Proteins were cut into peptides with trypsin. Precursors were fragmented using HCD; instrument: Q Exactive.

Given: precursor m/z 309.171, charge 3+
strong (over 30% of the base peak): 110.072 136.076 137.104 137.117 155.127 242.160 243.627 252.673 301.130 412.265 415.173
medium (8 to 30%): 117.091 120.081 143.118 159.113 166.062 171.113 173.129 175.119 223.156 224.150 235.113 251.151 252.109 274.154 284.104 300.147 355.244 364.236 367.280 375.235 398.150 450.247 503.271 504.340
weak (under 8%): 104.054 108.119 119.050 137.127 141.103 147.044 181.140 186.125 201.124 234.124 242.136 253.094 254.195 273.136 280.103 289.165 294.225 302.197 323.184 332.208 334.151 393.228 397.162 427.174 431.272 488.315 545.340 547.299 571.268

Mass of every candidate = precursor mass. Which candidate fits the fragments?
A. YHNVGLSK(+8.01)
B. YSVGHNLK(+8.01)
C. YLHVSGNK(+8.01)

The answer is A, YHNVGLSK(+8.01). Matched b and y ions per candidate: 7 for A, 1 for B and 1 for C.

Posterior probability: 99%
Fragment ions:
ion	m/z
y1	155.127
y2	242.160
y3	355.244
y4	412.265
b2	301.130
b3	415.173
b5	571.268
y1-H2O	137.117
y2-H2O	224.150
b3-H2O	397.162
b3-NH3	398.150
a2	273.136
internal GL-CO	143.118
internal GL	171.113
internal LS-CO	173.129
internal LS	201.124
internal HN	252.109
H immonium	110.072
Y immonium	136.076